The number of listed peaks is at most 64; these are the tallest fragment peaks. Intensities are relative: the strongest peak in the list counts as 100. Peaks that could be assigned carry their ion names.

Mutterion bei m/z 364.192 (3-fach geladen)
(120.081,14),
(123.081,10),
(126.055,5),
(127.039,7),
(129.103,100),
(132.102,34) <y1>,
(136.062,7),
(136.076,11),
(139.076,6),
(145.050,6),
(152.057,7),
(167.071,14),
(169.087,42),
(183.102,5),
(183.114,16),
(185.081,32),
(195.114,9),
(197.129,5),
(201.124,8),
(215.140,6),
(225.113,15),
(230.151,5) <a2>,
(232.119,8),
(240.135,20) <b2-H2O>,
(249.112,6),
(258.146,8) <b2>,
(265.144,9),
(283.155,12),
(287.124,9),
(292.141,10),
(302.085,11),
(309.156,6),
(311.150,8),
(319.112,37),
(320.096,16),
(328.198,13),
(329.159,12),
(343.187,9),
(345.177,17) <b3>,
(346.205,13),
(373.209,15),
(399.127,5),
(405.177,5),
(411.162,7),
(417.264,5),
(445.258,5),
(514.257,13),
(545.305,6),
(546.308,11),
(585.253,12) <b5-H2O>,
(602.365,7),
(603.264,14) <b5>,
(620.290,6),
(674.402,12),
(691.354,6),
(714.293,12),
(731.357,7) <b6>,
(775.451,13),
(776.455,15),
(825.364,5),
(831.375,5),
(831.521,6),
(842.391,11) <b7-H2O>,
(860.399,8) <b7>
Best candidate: KESEEKEVL
Estimated probability: 99%
Runners-up: n/a
Modifications: none | Chemical formula: C46H79N11O19 | Calculated monoisotopic mass: 1089.5554 Da | Matched intensity: 17% | Backbone bonds with an ion: 6 of 8 | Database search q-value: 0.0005 | Protein's organism: Homo sapiens | Precursor neutral mass: 1089.554 Da | Order taken from the database: K1-E2

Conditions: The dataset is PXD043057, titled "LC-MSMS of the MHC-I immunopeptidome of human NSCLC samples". Taxon: Homo sapiens. Sample conditions: material: lung tumor tissue; clinical group: non-small cell lung carcinoma; extract: MHC class I immunoprecipitation (W6/32), eluted peptides. Measurement was carried out with no protease digestion. Note that the instrument was orbitrap.